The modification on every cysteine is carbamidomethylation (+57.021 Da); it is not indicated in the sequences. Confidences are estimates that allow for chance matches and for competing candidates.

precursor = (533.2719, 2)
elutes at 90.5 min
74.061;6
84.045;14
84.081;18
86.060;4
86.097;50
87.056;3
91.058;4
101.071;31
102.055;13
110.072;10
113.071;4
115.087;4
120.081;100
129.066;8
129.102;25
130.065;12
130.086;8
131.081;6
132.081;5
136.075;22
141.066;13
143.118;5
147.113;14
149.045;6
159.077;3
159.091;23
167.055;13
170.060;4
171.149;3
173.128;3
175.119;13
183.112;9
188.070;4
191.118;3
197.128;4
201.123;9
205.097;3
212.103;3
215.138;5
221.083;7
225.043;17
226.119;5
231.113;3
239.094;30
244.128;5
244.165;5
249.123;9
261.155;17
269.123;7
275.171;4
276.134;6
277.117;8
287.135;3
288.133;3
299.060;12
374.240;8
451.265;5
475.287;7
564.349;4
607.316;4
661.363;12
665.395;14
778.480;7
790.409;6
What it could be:
* GAFEWTINK (confidence 99%)
Modifications: none; Formula: C50H72N12O14; Calculated mass: 1064.5291 Da; Protein: UspA domain-containing protein (LOC100305494, C6SVB6); Species: Glycine max; Order taken from the database: G1-A2
Labelled peaks: {"147.113": "y(1)", "261.155": "y(2)", "374.240": "y(3)", "475.287": "y(4)", "661.363": "y(5)", "790.409": "y(6)", "129.066": "b(2)", "276.134": "b(3)", "129.102": "y(1)-H2O", "130.086": "y(1)-NH3", "244.128": "y(2)-NH3", "101.071": "a(2)", "197.128": "internal TI-H2O", "215.138": "internal TI", "249.123": "internal FE-CO", "277.117": "internal FE", "288.133": "internal WT", "74.061": "T immonium", "84.045": "E-H2O immonium", "84.081": "K-NH3 immonium", "86.097": "L/I immonium", "87.056": "N immonium", "102.055": "E immonium", "120.081": "F immonium", "159.091": "W immonium"}
Probable co-eluting peptide: GTQITLYLR, 2+, precursor 532.81. Ions: b(2) 159.077, y(1) 175.119, b(3) 287.135, y(3) 451.265, y(4) 564.349, y(5) 665.395, y(6) 778.480

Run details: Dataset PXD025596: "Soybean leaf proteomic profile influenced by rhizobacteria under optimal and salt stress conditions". Taxonomy: Glycine max. Proteins were subjected to digestion with trypsin. What were the spectra measured on? Q Exactive HF.